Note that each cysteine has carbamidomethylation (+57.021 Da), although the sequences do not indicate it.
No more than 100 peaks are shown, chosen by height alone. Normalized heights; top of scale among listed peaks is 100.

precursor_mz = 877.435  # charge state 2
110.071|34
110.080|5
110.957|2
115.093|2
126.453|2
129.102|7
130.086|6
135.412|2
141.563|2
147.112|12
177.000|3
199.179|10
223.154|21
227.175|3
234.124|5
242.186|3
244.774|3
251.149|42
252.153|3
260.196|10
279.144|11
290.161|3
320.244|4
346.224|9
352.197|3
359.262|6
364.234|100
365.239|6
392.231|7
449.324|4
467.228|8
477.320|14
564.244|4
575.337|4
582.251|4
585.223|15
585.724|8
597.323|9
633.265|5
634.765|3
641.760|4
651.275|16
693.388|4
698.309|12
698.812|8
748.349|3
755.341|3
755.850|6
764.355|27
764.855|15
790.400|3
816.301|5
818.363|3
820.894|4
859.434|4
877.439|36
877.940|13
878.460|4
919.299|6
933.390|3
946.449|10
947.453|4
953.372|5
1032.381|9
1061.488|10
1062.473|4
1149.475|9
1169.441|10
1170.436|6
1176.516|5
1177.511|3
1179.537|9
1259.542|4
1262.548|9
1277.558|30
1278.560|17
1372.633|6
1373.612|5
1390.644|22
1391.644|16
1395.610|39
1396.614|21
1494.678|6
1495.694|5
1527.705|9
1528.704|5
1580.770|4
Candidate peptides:
  IIHLTDDSFDTDVLK + a sodium ion in place of a proton (+21.982 Da) (site open)	probable
Annotated peaks: imm H at 110.071, y1-18 at 129.102, y1-17 at 130.086, y1 at 147.112, a2 at 199.179, int IH-28 at 223.154, b2 at 227.175, y2-18 at 242.186, int IH at 251.149, int IH 13C at 252.153, y2 at 260.196, b3-18 at 346.224, int HLT at 352.197, y3 at 359.262, b3 at 364.234, b3 13C at 365.239, a4 at 449.324, int HLTD at 467.228, b4 at 477.320, y5 at 575.337, b6 at 693.388, b12^2 at 698.309, b12^2 13C at 698.812, y13-18^2 at 755.341, y13-17^2 at 755.850, y13^2 at 764.355, y13^2 13C at 764.855, b7-18 at 790.400, y14^2 at 820.894, y7 at 859.434, precursor^2 at 877.439, precursor^2 13C at 877.940, y8 at 946.449, y8 13C at 947.453, y9 at 1061.488, y10 at 1176.516, y10 13C at 1177.511, b10 at 1179.537, y11-18 at 1259.542, b11-18 at 1262.548, y11 at 1277.558, y11 13C at 1278.560, y12-18 at 1372.633, y12-17 at 1373.612, y12 at 1390.644, y12 13C at 1391.644, b12 at 1395.610, b12 13C at 1396.614, b13 at 1494.678, b13 13C at 1495.694, y13 at 1527.705, y13 13C at 1528.704

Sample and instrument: Protease for the digest: trypsin. Instrument: Orbitrap Fusion Lumos (fragmentation by HCD).